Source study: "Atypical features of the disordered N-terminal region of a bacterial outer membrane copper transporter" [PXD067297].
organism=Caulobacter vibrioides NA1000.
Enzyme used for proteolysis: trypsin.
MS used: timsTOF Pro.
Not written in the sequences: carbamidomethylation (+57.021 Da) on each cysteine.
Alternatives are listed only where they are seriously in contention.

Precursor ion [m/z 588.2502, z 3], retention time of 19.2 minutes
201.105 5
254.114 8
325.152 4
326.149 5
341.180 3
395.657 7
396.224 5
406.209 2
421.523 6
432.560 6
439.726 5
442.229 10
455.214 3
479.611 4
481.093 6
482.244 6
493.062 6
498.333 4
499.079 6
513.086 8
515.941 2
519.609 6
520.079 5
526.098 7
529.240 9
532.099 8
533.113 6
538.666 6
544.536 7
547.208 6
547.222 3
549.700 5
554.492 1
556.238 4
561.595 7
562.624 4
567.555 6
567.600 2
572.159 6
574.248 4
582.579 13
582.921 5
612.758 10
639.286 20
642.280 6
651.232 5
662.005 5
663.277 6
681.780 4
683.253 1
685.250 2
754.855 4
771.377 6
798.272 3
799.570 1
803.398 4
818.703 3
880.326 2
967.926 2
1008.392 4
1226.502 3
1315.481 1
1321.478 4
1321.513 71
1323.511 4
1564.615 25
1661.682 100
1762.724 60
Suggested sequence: TPGSVPMSDHDDAYDR
Confidence in the match: more likely than not, 80%
Ion assignments: y4-NH3++ 254.114, b4-H2O+ 325.152, int. PGSV 341.180, b5+ 442.229, y9++ 547.208, precursor-NH3+++ 582.579, y5+ 639.286, y11+ 1321.513, y14+ 1564.615, y15+ 1661.682, precursor+ 1762.724